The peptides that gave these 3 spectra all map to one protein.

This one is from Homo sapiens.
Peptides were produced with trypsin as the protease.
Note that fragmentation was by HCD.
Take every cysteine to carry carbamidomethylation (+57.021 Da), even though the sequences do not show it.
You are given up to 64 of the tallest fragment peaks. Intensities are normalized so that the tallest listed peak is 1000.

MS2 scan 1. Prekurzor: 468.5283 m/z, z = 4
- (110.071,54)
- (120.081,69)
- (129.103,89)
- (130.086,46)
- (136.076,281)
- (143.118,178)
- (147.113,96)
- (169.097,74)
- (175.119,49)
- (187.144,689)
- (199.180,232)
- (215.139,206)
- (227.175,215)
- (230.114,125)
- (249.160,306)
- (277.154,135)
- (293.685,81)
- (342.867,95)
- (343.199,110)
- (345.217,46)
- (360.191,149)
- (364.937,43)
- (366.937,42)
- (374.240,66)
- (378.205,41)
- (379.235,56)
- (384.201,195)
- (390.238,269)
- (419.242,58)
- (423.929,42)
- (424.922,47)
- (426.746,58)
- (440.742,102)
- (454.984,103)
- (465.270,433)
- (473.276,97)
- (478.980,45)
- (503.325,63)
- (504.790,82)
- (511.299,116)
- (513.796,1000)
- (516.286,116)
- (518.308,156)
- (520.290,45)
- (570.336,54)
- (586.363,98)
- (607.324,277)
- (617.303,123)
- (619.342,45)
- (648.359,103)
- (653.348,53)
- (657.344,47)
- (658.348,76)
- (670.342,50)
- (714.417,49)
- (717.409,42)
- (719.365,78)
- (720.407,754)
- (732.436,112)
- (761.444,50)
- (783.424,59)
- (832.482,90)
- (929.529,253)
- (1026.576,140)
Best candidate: IIYITQLPPALHHNLK
Certainty: very high
Peak assignments:
147.11 → y1
374.24 → y3
511.30 → y4
648.36 → y5
761.44 → y6
832.48 → y7
929.53 → y8
465.27 → y8++
1026.58 → y9
513.80 → y9++
342.87 → y9+++
570.34 → y10++
227.18 → b2
390.24 → b3
503.33 → b4
732.44 → b6
129.10 → y1-H2O
130.09 → y1-NH3
586.36 → b5-H2O
714.42 → b6-H2O
199.18 → a2
169.10 → int PA
187.14 → int IT-CO
215.14 → int IT
230.11 → int TQ
249.16 → int IY-CO
277.15 → int IY
343.20 → int ITQ
360.19 → int YIT-H2O
378.21 → int YIT
379.24 → int LPPA
419.24 → int PALH
653.35 → int PPALHH
670.34 → int PALHHN
110.07 → imm(H)
136.08 → imm(Y)

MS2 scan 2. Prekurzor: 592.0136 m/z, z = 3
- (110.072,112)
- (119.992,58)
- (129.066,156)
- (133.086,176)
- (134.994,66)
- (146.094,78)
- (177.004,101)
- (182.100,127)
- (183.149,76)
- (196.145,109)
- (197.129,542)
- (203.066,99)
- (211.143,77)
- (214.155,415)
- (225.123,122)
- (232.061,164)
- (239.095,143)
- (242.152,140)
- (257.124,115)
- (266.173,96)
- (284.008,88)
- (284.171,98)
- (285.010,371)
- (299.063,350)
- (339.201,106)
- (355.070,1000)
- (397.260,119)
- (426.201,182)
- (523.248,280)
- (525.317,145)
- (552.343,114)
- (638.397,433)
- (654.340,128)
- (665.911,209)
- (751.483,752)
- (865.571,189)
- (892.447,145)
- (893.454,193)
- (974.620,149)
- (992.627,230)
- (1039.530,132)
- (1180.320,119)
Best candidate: QISDPIQQILIQLHK
Certainty: very high
Peak assignments:
284.17 → y2
397.26 → y3
525.32 → y4
638.40 → y5
751.48 → y6
992.63 → y8
665.91 → y11++
242.15 → b2
654.34 → b6
552.34 → y9-NH3++
225.12 → b2-NH3
426.20 → b4-H2O
523.25 → b5-H2O
892.45 → b8-H2O
893.45 → b8-NH3
214.16 → a2
183.15 → int PI-CO
203.07 → int SD
211.14 → int PI
257.12 → int QQ
339.20 → int PIQ
110.07 → imm(H)

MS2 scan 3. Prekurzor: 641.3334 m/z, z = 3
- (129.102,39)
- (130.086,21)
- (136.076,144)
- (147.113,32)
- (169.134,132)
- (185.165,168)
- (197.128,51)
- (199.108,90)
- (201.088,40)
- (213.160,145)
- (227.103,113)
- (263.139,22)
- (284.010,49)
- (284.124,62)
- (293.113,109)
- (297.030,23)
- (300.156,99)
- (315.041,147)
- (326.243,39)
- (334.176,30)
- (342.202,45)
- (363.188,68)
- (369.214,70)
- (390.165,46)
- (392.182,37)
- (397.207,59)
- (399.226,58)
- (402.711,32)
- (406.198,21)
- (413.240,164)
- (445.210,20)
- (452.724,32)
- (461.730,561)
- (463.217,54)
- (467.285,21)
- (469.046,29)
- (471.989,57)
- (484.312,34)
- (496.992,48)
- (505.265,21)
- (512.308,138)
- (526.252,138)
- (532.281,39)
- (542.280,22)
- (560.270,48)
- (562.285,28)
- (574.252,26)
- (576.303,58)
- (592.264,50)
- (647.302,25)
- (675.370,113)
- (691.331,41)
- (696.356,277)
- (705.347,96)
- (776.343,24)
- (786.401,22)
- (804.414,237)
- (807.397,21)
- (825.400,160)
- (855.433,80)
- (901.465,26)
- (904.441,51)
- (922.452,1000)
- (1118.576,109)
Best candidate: IVEAVYEPVPEGIYSEK
Certainty: very high
Peak assignments:
147.11 → y1
363.19 → y3
526.25 → y4
696.36 → y6
825.40 → y7
922.45 → y8
461.73 → y8++
1118.58 → y10
213.16 → b2
342.20 → b3
413.24 → b4
512.31 → b5
675.37 → b6
804.41 → b7
901.47 → b8
129.10 → y1-H2O
130.09 → y1-NH3
904.44 → y8-H2O
452.72 → y8-H2O++
786.40 → b7-H2O
185.17 → a2
484.31 → a5
169.13 → int PV-CO
197.13 → int PV
199.11 → int EP-CO
201.09 → int EA
227.10 → int EP
263.14 → int VY
284.12 → int PEG
293.11 → int YE
300.16 → int VEA
334.18 → int AVY
390.17 → int YEP
392.18 → int VYE
397.21 → int PEGI
399.23 → int VEAV
463.22 → int EAVY
560.27 → int PEGIY
647.30 → int PEGIYS
136.08 → imm(Y)

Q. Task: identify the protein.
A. Serine/threonine-protein kinase Nek10 (NEK10, Q6ZWH5).

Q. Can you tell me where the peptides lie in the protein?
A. IVEAVYEPVPEGIYSEK (741-757), QISDPIQQILIQLHK (1027-1041), IIYITQLPPALHHNLK (1042-1057).

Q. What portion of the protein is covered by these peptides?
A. covered=48; length=1172 residues; coverage=4%